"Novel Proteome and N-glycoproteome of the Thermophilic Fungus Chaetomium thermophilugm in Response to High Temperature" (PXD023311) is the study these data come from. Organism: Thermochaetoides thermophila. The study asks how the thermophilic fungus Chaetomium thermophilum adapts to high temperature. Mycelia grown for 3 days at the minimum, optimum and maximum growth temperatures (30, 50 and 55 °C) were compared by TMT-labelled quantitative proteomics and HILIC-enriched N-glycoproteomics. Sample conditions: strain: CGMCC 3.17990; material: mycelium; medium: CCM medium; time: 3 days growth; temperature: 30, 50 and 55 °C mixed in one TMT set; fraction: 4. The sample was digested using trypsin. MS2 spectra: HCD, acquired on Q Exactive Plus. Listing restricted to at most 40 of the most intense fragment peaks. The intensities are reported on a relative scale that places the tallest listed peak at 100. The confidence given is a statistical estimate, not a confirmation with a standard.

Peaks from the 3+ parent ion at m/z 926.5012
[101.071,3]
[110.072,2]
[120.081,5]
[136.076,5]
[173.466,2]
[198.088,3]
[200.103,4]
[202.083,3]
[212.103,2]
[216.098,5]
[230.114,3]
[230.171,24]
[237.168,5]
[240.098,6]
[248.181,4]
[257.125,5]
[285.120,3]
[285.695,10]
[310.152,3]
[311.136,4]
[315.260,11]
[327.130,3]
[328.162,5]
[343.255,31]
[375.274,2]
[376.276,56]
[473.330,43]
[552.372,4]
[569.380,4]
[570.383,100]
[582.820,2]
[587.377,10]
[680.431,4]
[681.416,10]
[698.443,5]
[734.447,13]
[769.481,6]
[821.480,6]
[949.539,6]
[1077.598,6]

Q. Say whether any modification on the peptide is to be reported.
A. Yes: a TMT 6/10/11-plex tag on the N-terminus and a TMT 6/10/11-plex tag on K21.

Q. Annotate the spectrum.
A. y1 +K[+229.1629] 376.276, y2 +P 473.330, y2²⁺ 237.168, y3 +P 570.383, y3²⁺ 285.695, y4 +Q 698.443, y5 +A 769.481, b1 +[+229.1629]-I 343.255, b3 +PF 587.377, b4 +F 734.447, b5 +S 821.480, b6 +Q 949.539, b7 +Q 1077.598, y3-H2O 552.372, y4-H2O 680.431, y4-NH3 681.416, a1 315.260, internal SQ-H2O 198.088, internal QA 200.103, internal NS 202.083, internal TQ-H2O 212.103, internal SQ 216.098, internal TQ 230.114, internal QQ 257.125, internal QQA 328.162, imm Q 101.071, imm F 120.081, intact tag 230.171

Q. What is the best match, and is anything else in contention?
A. [+229.1629]-IPFFSQQSQSANSTQQAQPPK[+229.1629]
Confidence: very likely
Other candidates: none

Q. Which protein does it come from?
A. Putative holocytochrome-c1 synthase (CTHT_0020930_2, P9WES7, Chaetomium thermophilum), residues 75 to 95.

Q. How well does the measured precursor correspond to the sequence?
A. The calculated value is m/z 926.4923, and the resulting error is +9.6 ppm.

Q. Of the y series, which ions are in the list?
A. y1, y2, y3, y4 and y5.